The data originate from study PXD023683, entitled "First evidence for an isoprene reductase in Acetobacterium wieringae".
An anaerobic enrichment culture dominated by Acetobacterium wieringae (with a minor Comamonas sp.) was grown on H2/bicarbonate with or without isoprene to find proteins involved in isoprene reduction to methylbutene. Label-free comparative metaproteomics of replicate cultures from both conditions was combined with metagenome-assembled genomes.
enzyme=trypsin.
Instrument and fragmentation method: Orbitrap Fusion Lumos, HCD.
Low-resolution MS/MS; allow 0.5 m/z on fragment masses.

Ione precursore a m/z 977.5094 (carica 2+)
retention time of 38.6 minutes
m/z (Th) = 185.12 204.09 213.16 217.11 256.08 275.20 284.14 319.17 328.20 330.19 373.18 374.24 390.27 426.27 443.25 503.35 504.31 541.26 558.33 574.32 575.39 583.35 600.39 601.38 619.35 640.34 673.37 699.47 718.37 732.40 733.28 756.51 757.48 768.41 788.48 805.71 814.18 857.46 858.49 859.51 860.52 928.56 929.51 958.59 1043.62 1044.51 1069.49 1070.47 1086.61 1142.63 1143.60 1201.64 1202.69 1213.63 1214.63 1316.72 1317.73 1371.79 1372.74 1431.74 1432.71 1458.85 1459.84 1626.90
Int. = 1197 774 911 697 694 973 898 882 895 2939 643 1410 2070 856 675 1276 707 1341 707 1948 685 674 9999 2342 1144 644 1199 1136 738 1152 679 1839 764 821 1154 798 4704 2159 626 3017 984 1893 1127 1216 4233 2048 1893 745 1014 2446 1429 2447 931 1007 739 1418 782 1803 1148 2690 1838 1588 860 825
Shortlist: {"VIDPASGLDQVADVAIADGK": "99%"}
Modified residues: none; Precursor error: -0.6 ppm; Matched intensity: 39%; Precursor neutral mass: 1953.004 Da
Matched peaks:
m/z 185.12: a2
m/z 204.09: y2
m/z 213.16: b2
m/z 319.17: y3
m/z 328.20: b3
m/z 373.18: y4-NH3
m/z 390.27: y4
m/z 503.35: y5
m/z 574.32: y6
m/z 575.39: y6 13C
m/z 583.35: b6
m/z 640.34: b7
m/z 673.37: y7
m/z 756.51: y16-H2O(2+)
m/z 788.48: y8
m/z 814.18: y17(2+)
m/z 859.51: y9
m/z 860.52: y9 13C
m/z 958.59: y10
m/z 1086.61: y11
m/z 1201.64: y12
m/z 1202.69: y12 13C
m/z 1371.79: y14
m/z 1372.74: y14 13C
m/z 1458.85: y15
m/z 1459.84: y15 13C
m/z 1626.90: y17